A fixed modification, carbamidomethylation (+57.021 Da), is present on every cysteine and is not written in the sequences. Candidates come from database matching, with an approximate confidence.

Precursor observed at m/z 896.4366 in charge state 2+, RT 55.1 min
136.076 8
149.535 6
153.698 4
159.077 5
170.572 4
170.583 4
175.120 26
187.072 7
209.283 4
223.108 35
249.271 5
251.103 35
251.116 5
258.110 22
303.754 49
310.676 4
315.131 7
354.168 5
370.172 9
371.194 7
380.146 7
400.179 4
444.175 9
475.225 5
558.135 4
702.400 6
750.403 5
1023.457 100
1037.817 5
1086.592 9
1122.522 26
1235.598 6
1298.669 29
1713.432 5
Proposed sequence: GEQELLVPMSSAYPDR
ID confidence: high
Modified residues: none | Elemental formula: C77H122N20O27S | Monoisotopic mass: 1790.8509 Da | Precursor error: +4.3 ppm | Matched intensity: 49% | Bonds covered: 7 of 15 | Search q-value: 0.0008 | Source protein: Alpha-1-B glycoprotein (A1BG, F6VJR6) | Protein's organism: Equus caballus | Measured neutral mass: 1790.859 Da | Order not fixed by the main ion series: G1-E2, P8-D15
Labelled peaks: 175.12 [y1], 1023.46 [y9], 1122.52 [y10], 1235.60 [y11], 187.07 [b2], 315.13 [b3], 444.18 [b4], 370.17 [y3-NH3], 159.08 [a2], 258.11 [EQ internal], 371.19 [QEL internal], 136.08 [immonium Y]

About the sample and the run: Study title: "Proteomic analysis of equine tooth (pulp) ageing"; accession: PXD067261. Sample source (organism): Equus caballus. Sample details: material: dental pulp of cheek tooth; extract: guanidine hydrochloride extract. Digestion: trypsin. Which instrument? Q Exactive HF.